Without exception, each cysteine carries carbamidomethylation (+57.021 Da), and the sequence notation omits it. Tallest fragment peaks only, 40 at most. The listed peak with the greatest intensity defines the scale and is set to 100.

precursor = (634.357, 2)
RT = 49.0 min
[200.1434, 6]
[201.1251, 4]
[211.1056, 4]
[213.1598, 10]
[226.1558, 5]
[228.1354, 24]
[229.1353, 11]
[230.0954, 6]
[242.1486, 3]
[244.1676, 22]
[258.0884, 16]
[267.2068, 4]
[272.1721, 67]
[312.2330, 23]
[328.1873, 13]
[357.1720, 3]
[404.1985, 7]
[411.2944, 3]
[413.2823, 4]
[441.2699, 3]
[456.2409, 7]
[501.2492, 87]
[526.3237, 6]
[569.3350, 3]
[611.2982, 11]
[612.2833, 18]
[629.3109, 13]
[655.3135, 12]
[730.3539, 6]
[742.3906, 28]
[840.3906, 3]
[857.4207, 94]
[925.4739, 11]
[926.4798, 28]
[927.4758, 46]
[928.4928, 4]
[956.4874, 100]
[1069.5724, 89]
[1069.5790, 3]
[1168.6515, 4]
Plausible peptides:
1) VVIVDIQPCPK - 99%
PTMs: only the fixed ones
Theoretical neutral mass: 1266.7006 Da
Share of listed intensity explained: 66%
Bonds covered: 9 of 10
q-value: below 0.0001
From protein: NPC intracellular cholesterol transporter 2 (NPC2, C1BHY0)
Taxon: Oncorhynchus mykiss
Precursor neutral mass: 1266.699 Da
Stretches of unproven order: P10-K11
Interpreted peaks:
  213.1598 int VI
  226.1558 y2-H2O+
  242.1486 int IQ
  244.1676 y2+
  312.2330 b3+
  328.1873 int IVD
  404.1985 y3+
  411.2944 b4+
  441.2699 int IVDI
  501.2492 y4+
  526.3237 b5+
  612.2833 y5-NH3+
  629.3109 y5+
  742.3906 y6+
  840.3906 y7-NH3+
  857.4207 y7+
  956.4874 y8+
  1069.5724 y9+
  1168.6515 y10+

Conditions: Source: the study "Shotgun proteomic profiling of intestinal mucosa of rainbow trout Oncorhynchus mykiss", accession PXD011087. The sample was prepared from Oncorhynchus mykiss. Experimental condition: material: posterior intestinal mucosa; treatment: Yersinia ruckeri biotype 2 (A7959-11) bath exposure; time: 3 days post exposure; extract: FASP tryptic digest. Proteolysis was carried out with trypsin. Instrument for these spectra: TripleTOF 5600.